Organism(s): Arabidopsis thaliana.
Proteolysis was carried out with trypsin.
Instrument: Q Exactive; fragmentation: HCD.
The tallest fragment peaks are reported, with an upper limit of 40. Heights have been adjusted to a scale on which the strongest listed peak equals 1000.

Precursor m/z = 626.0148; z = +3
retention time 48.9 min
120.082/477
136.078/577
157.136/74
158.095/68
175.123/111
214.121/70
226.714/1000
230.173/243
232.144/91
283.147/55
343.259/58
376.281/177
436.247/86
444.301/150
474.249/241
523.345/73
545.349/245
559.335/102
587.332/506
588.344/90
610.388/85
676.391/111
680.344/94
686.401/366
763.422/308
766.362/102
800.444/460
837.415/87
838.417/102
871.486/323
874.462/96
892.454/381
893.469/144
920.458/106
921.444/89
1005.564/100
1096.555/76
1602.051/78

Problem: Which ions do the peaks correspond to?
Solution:
175.123  y1+
232.144  y2+
444.301  y4+
545.349  y5+
676.391  y6+
763.422  y7+
892.454  y8+
1005.564  y9+
474.249  b2+
587.332  b3+
686.401  b4+
800.444  b5+
871.486  b6+
158.095  y1-NH3+
874.462  y8-H2O+
559.335  a3+
214.121  VN internal
230.173  intact tag
588.344  b3+ 13C
893.469  y8+ 13C

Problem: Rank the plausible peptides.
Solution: [+229.1629]-DEIVNAIESMTVIGR (prob. 0.99)

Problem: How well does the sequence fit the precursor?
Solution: Theoretical m/z 626.0064; mass error +13.4 ppm.